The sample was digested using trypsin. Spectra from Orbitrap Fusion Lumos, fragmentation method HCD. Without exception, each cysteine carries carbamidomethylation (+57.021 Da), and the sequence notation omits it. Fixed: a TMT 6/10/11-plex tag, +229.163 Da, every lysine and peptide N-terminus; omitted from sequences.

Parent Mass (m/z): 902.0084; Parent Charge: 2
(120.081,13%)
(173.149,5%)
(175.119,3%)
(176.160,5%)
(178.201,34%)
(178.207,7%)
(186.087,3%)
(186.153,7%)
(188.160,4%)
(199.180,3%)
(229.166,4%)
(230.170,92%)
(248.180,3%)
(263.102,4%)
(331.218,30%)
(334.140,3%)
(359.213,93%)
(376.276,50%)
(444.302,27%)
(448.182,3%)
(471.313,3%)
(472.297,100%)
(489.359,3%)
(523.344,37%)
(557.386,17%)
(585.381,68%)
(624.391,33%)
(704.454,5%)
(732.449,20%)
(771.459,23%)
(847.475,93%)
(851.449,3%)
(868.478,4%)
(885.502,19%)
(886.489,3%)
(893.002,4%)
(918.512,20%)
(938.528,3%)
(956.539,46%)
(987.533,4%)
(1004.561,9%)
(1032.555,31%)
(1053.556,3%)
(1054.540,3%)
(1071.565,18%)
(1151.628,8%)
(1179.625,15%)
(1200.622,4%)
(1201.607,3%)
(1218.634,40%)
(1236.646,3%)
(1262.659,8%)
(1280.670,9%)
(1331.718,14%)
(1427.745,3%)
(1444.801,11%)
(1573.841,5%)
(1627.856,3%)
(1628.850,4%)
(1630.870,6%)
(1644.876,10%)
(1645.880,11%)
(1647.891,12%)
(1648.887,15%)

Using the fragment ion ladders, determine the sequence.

The 2+ precursor at m/z 902.0084 corresponds to a neutral mass of 1802.002 Da.

Beginning at water plus a proton (19.018), read the y ions from the C-terminus:
y1 376.276: +357.258 = K(+229.16)
y2 523.344: +147.068 = F
y3 624.391: +101.047 = T
y4 771.459: +147.068 = F
y5 885.502: +114.043 = N
y6 956.539: +71.037 = A
y7 1071.565: +115.026 = D
y8 1218.634: +147.069 = F
y9 1331.718: +113.084 = L/I
y10 1444.801: +113.083 = L/I
Remaining mass between the last y ion and MH+: 358.21 = E with the terminal +229.16

The b ions, taken from the N-terminus, build up from a proton (1.007):
b1 359.213: +358.206 = E with the terminal +229.16
b2 472.297: +113.084 = L/I
b3 585.381: +113.084 = L/I
b4 732.449: +147.068 = F
b5 847.475: +115.026 = D
b6 918.512: +71.037 = A
b7 1032.555: +114.043 = N
b8 1179.625: +147.070 = F
b9 1280.670: +101.045 = T
b10 1427.745: +147.075 = F
From the final b ion to the full peptide (MH+, water subtracted): 357.25 = K(+229.16)

Spectrum assigned to ELIFDANFTFK (calc. 1802.002 Da). The steps do not tell L from I, so the letters chosen there are not shown by the ladders.

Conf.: 99%
Labelled peaks: b2+ at 472.30 | b1+ at 359.21 | b5+ at 847.48 | cleaved tag at 230.17 | b3+ at 585.38 | y1+ at 376.28 | y6+ at 956.54 | y8+ at 1218.63 | y2+ at 523.34 | y3+ at 624.39 | b7+ at 1032.56 | a1+ at 331.22 | a2+ at 444.30 | y4+ at 771.46 | b4+ at 732.45 | b6+ at 918.51 | y5+ at 885.50 | y7+ at 1071.57 | a3+ at 557.39 | b8+ at 1179.63 | y9+ at 1331.72 | Imm-F at 120.08 | y10+ at 1444.80 | a7+ at 1004.56 | b9+ at 1280.67 | a8+ at 1151.63 | b9-H2O+ at 1262.66 | a4+ at 704.45 | internal FD at 263.10 | y5-NH3+ at 868.48 | y8-H2O+ at 1200.62 | p-H2O++ at 893.00 | internal FDAN at 448.18 | b10+ at 1427.75 | y7-NH3+ at 1054.54 | internal FDA at 334.14 | y8-NH3+ at 1201.61 | y6-H2O+ at 938.53 | y7-H2O+ at 1053.56 | internal AN at 186.09